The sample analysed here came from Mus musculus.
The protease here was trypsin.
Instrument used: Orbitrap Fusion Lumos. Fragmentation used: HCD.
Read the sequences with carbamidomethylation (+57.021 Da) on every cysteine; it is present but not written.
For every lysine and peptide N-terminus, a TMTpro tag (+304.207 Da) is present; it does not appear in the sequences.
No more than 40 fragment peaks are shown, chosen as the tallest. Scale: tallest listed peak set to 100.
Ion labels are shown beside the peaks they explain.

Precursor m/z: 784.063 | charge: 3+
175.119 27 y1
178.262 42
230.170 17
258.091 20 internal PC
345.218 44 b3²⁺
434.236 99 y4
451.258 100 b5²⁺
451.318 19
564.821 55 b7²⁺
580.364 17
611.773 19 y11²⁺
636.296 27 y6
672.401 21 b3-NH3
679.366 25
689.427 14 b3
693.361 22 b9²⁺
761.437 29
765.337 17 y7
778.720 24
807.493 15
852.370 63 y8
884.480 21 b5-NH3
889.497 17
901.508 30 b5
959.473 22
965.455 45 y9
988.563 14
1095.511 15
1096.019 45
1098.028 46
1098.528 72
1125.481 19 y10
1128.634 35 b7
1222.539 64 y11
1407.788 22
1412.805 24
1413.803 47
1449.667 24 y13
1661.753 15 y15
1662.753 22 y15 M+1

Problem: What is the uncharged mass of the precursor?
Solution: In daltons, 2349.167, from (m/z − 1.00728) × 3.

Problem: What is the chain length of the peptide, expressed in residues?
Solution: Its length is 18 residues.

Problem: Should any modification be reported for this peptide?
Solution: Modifications to report: none.

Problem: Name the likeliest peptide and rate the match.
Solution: LRDPDINPCLSESDASTR (99%)

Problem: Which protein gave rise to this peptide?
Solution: Coiled-coil-helix-coiled-coil-helix domain-containing protein 7 (Chchd7, Q8K2Q5), residues 8 to 25.

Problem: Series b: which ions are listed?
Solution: b3, b5, b7 and b9.

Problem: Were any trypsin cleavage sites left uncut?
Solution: Missed cleavages: 1; C-terminal to R2.